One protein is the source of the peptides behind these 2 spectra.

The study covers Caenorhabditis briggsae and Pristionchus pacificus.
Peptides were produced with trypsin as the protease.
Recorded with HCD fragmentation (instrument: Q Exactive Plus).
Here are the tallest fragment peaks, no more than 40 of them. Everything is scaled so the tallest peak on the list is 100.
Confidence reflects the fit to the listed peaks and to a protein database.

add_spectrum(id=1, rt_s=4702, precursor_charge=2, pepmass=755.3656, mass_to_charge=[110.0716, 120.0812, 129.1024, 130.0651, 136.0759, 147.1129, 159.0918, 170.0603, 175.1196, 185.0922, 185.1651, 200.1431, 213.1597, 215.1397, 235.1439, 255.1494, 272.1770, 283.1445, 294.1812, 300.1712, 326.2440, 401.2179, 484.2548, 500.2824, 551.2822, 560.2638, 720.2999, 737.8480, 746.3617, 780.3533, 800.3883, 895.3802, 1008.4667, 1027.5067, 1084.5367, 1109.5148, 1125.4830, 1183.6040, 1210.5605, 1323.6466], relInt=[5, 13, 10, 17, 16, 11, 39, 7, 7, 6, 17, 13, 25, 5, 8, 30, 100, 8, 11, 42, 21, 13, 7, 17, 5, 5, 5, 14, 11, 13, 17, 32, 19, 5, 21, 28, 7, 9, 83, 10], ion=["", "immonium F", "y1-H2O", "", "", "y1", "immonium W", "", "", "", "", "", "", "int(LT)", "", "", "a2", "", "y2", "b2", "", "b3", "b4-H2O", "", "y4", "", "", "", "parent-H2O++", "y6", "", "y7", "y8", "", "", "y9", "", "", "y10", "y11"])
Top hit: WLTTIDNDQEFK, 99%

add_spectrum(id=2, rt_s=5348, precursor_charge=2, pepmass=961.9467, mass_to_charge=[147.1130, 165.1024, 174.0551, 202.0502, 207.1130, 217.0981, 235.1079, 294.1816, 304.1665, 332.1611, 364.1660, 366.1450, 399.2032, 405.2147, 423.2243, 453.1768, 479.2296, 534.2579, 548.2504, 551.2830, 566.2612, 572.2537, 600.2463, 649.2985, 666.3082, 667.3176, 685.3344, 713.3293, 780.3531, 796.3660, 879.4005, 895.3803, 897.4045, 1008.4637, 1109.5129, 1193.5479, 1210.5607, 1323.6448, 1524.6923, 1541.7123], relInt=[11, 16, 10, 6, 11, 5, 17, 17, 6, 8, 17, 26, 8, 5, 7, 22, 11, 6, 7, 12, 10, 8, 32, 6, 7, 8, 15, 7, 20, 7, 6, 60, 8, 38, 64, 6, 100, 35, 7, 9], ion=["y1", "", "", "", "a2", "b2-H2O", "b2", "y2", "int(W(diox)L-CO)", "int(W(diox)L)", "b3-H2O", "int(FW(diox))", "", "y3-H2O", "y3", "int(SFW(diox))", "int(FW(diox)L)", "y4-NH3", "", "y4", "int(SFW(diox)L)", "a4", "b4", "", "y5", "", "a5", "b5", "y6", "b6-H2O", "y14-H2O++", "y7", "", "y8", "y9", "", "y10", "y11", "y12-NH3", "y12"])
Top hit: FSFW(diox)LTTIDNDQEFK, 90%

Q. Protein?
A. Let-2 (WBGene00107315, A0A2A6C679, Pristionchus pacificus).